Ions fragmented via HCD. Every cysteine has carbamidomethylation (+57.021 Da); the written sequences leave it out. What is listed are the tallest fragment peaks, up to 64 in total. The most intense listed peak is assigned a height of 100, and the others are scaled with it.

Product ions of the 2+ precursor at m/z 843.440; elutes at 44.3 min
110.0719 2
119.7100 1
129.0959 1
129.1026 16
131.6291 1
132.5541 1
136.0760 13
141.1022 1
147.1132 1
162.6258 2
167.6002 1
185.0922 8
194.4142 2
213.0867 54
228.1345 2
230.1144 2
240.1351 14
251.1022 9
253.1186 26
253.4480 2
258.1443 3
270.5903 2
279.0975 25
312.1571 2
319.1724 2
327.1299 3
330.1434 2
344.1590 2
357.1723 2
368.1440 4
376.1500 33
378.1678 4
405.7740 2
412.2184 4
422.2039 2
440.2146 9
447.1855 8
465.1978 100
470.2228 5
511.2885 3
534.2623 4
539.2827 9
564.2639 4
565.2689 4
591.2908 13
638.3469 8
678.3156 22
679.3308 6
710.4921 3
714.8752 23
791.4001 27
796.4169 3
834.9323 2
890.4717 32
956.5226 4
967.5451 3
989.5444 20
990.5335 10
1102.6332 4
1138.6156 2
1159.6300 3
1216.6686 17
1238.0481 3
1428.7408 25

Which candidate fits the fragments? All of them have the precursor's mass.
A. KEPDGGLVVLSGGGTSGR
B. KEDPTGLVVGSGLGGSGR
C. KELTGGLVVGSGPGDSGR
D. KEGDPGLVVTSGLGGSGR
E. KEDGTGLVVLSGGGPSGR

Chosen: A (KEPDGGLVVLSGGGTSGR). Looking at matched b and y ions, we get 15 for A, 6 for B, 4 for C, 10 for D and 4 for E.

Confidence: 0.90
Fragment matches: 890.4717 [y10], 791.4001 [y9], 1428.7408 [y16], 714.8752 [y16^2+], 678.3156 [y8], 989.5444 [y11], 1216.6686 [y14], 240.1351 [b2-H2O], 591.2908 [y7], 539.2827 [internal-PDGGLV], 440.2146 [internal-PDGGL], 679.3308 [b7-H2O], 470.2228 [b4], 534.2623 [y6], 1102.6332 [y12], 258.1443 [b2], 1159.6300 [y13], 796.4169 [b8], 327.1299 [internal-PDGG], 834.9323 [p-NH3^2+], 228.1345 [internal-GGL], 319.1724 [y3]